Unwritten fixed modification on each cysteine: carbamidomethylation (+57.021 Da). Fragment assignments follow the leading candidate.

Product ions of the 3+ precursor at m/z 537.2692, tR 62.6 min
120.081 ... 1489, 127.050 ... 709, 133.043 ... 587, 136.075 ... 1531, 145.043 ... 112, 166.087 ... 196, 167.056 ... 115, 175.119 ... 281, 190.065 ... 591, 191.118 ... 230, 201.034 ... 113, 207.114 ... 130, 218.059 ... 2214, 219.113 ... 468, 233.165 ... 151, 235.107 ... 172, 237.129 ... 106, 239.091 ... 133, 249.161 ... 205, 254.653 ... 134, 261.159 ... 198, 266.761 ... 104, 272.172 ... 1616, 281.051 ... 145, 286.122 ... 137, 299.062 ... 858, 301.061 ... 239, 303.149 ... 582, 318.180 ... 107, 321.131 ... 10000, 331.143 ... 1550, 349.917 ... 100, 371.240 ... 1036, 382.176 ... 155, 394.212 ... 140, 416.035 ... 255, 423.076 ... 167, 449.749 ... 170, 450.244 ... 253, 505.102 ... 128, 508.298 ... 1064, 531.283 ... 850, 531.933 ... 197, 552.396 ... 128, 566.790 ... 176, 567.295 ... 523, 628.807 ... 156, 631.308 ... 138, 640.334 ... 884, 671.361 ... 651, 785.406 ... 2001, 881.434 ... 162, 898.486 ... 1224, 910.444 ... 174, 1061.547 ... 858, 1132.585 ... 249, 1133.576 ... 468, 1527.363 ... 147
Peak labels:
120.081 immonium F
133.043 a(1)
136.075 immonium Y
175.119 y(1)
190.065 a(2)
191.118 int. FA-CO
207.114 int. AY-CO
218.059 b(2)
219.113 int. FA
233.165 int. IF-CO
235.107 int. AY
254.653 y(4)++
261.159 int. IF
272.172 y(2)
303.149 a(3)
318.180 int. GIF
331.143 b(3)
371.240 y(3)
382.176 int. FAY
449.749 y(7)++
508.298 y(4)
531.283 y(8)++
640.334 y(10)++
671.361 y(5)
785.406 y(6)
898.486 y(7)
1061.547 y(8)
1132.585 y(9)
Best hit: CGIFAYLNYHVPR
Probability: 99%
Mods: only the fixed ones
Formula: C75H108N20O18S
Calculated monoisotopic mass: 1608.7871 Da
Precursor mass error: -0.8 ppm
Intensity explained: 56%
Bond coverage: 11 of 12
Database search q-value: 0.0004
Taxon: Homo sapiens
Neutral mass: 1608.786 Da
Stretches of unproven order: C1-G2

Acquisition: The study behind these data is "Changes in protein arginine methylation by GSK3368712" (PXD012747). This one is from Homo sapiens. Digestion enzyme: trypsin. Method used for fragmentation: HCD.